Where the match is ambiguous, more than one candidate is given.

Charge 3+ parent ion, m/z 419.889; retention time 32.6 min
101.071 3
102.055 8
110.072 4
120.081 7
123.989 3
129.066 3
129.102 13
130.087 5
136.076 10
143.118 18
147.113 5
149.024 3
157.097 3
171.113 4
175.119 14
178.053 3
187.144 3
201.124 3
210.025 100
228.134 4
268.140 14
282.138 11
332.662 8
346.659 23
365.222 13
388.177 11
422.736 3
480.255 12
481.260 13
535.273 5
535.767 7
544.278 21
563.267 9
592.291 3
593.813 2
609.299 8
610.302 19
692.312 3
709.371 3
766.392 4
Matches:
  AVQDDIRGVER, near certain, 99%
Molecular formula: C51H88N18O19 | Share of listed intensity explained: 27% | Precursor neutral mass: 1256.645 Da | Order taken from the database: I6-E10
Labelled peaks:
- y1, 175.119
- y6++, 365.222
- y7++, 422.736
- y8++, 480.255
- y9++, 544.278
- y10++, 593.813
- b2, 171.113
- y9-H2O++, 535.273
- y9-NH3++, 535.767
- a2, 143.118
- imm. Q, 101.071
- imm. E, 102.055

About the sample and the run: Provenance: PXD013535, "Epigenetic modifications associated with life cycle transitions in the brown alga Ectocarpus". The sample is from Ectocarpus siliculosus. The sample: strain: Ec32; material: histones from isolated nuclei; extract: acid-extracted histones, SDS-PAGE gel band, protease digest. The digest was prepared with trypsin. Fragment spectra were generated by HCD and measured on Q Exactive HF-X.